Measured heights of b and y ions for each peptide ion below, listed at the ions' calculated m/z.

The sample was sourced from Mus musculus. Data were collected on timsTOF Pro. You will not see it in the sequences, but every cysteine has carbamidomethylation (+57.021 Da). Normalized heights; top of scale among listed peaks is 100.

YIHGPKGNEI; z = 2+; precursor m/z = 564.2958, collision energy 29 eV
414.214(100) b3
471.235(62) b4
657.357(63) y6
696.383(25) b6
714.378(79) y7
753.404(29) b7
851.437(64) y8
867.447(38) b8
964.521(12) y9
996.490(8) b9

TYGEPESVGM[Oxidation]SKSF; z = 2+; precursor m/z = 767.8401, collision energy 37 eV
322.140(76) b3
381.213(100) y3
451.182(60) b4
468.245(50) y4
615.281(63) y5
672.302(67) y6
764.310(12) b7
771.371(12) y7
858.403(58) y8
863.378(59) b8
920.400(33) b9
987.445(44) y9
1084.498(68) y10

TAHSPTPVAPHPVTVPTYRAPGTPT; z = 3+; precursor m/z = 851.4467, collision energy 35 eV
310.151(54) b3
397.183(23) b4
530.775(75) y10(2+)
548.780(72) b11(2+)
595.283(47) b6
646.841(62) b13(2+)
728.893(43) y14(2+)
746.899(100) b15(2+)
795.425(98) b16(2+)
845.949(70) y16(2+)
862.442(75) y8
963.489(10) y9
1078.579(100) y21(2+)
1096.553(27) b11

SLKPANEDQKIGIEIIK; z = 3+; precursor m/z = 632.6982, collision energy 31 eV
329.218(19) b3
373.281(27) y3
457.308(36) y8(2+)
502.324(41) y4
521.337(62) y9(2+)
556.291(38) b10(2+)
578.850(34) y10(2+)
611.351(24) b6
612.833(26) b11(2+)
615.408(35) y5
641.344(54) b12(2+)
672.429(36) y6
697.886(35) b13(2+)
700.393(29) y12(2+)
740.394(46) b7
762.407(36) b14(2+)
784.438(100) y14(2+)
785.513(12) y7
818.949(41) b15(2+)
848.486(47) y15(2+)
855.421(24) b8
875.491(11) b16(2+)
905.028(52) y16(2+)
913.608(12) y8
983.479(34) b9

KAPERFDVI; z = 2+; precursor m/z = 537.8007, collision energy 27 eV
426.235(9) b4
493.266(15) y4
582.336(15) b5
649.367(19) y5
778.409(9) y6
844.431(10) b7
875.462(100) y7
943.500(12) b8
946.499(30) y8

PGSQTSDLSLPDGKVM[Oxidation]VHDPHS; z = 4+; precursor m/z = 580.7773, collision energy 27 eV
340.162(26) y3
370.172(17) b4
419.679(24) y7(2+)
455.188(11) y4
471.220(7) b5
561.772(23) y10(2+)
619.285(27) y11(2+)
667.812(100) y12(2+)
673.279(19) b7
691.316(9) y6
724.354(25) y13(2+)
767.870(29) y14(2+)
786.363(16) b8
815.393(17) b16(2+)
824.412(16) y15(2+)
838.351(7) y7
873.395(16) b9
881.925(19) y16(2+)
937.420(29) y8
986.479(17) b10